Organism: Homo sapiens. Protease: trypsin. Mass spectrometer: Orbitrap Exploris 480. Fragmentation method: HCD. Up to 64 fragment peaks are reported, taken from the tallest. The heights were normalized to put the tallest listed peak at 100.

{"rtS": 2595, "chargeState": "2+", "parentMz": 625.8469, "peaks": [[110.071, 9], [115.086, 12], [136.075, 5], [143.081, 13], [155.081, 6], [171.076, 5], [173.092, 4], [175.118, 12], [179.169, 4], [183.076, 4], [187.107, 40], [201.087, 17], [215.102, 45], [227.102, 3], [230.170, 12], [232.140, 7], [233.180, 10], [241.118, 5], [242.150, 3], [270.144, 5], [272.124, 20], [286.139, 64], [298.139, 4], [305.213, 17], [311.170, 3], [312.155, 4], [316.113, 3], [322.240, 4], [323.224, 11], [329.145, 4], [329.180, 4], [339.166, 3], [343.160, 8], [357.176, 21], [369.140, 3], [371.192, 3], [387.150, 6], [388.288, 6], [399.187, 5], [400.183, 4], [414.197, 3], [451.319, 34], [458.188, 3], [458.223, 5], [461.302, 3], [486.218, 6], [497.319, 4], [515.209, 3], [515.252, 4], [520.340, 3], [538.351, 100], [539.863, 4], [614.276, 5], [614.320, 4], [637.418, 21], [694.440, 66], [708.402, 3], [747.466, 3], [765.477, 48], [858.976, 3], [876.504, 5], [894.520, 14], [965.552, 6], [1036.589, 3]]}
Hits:
* DVAAEAGVSK[+304.2071]: almost certain
Theoretical neutral mass: 1249.6839 Da | Precursor error: -3.7 ppm | Explained intensity: 78% | Cleavages seen: 8 of 9 | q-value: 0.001 | Stretches of unproven order: D1-V2
Interpreted peaks: y2 538.35; y4 694.44; b3 286.14; y5 765.48; b2 215.10; a2 187.11; y1 451.32; b4 357.18; y3 637.42; int. AAE 272.12; cleaved tag 305.21; int. AE 201.09; y6 894.52; int. AA 143.08; int. AA-CO 115.09; int. AAEA 343.16; b5 486.22; y7 965.55; b7 614.28; y6-H2O 876.50; a5 458.22; int. AE-CO 173.09; int. AEAG 329.15; a4 329.18; int. AE-H2O 183.08; y5-H2O 747.47; y2-H2O 520.34; int. VAAE 371.19; b4-H2O 339.17; int. VAA 242.15; y8 1036.59